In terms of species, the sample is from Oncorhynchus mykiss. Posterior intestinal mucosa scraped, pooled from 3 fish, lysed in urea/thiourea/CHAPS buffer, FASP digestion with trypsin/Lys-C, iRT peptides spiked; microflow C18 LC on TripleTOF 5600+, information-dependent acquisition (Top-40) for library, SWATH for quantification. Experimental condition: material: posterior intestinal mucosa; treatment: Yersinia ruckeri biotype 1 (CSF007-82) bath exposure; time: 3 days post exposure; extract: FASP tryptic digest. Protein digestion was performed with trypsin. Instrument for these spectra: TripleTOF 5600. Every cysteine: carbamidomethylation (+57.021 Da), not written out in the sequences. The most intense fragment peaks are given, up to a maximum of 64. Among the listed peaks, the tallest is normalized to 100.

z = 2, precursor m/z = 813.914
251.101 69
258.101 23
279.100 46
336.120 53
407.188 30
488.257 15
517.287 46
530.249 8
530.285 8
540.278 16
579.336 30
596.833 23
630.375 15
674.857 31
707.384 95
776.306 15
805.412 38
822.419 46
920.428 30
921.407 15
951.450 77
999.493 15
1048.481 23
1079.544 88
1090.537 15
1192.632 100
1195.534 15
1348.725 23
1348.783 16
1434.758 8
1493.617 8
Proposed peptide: DYGVLKEDQGIAYR, 0.99
Formula: C72H111N19O24
Calculated monoisotopic mass: 1625.8049 Da
Explained intensity: 74%
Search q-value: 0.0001
Measured neutral mass: 1625.813 Da
Explained peaks:
251.101 69 a2
258.101 23 n/a
279.100 46 b2
336.120 53 b3
407.188 30 n/a
488.257 15 n/a
517.287 46 n/a
530.249 8 n/a
530.285 8 n/a
540.278 16 y9++
579.336 30 y5
596.833 23 n/a
630.375 15 n/a
674.857 31 y12++
707.384 95 y6
776.306 15 n/a
805.412 38 b7
822.419 46 y7
920.428 30 b8
921.407 15 n/a
951.450 77 y8
999.493 15 n/a
1048.481 23 b9
1079.544 88 y9
1090.537 15 n/a
1192.632 100 y10
1195.534 15 n/a
1348.725 23 y12
1348.783 16 n/a
1434.758 8 n/a
1493.617 8 n/a